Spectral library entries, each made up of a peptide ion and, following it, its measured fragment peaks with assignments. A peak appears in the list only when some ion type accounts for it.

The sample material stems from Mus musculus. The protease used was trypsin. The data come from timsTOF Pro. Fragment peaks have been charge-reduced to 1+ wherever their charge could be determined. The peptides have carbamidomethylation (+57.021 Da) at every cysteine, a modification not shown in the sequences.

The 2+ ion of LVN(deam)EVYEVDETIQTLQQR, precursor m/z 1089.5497
344.143=3% "VN(deam)E internal" / 431.234=5% "y3" / 443.210=4% "VN(deam)EV internal" / 457.224=15% "b4" / 544.312=13% "y4"
556.291=12% "b5" / 645.362=16% "y5" / 719.362=2% "b6" / 730.368=3% "y12^2" / 773.426=11% "y6"
848.401=12% "b7" / 916.972=3% "y15-H2O^2" / 925.964=4% "y15^2" / 987.558=7% "y8" / 1062.493=3% "b9"
1274.575=3% "b11-H2O" / 1330.694=8% "y11" / 1388.655=5% "b12-NH3" / 1459.742=3% "y12" / 1965.933=5% "y16"
2178.095=100% "p"
Probability: 98%

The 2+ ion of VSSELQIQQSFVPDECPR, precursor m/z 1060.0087
385.172=4% "b4-H2O" / 403.183=5% "b4" / 432.200=3% "y3" / 488.270=2% "a5" / 498.252=5% "b5-H2O"
516.258=13% "b5" / 644.321=15% "b6" / 739.394=6% "b7-H2O" / 740.385=4% "b7-NH3" / 757.407=16% "b7"
773.323=100% "y6" / 793.867=3% "y13-NH3^2" / 872.394=13% "y7" / 885.469=7% "b8" / 1051.008=3% "p-H2O^2"
1106.493=11% "y9" / 1234.563=6% "y10" / 1346.710=5% "b12" / 1362.604=10% "y11" / 1586.712=3% "y13-NH3"
1716.837=3% "y14"
Probability: 99%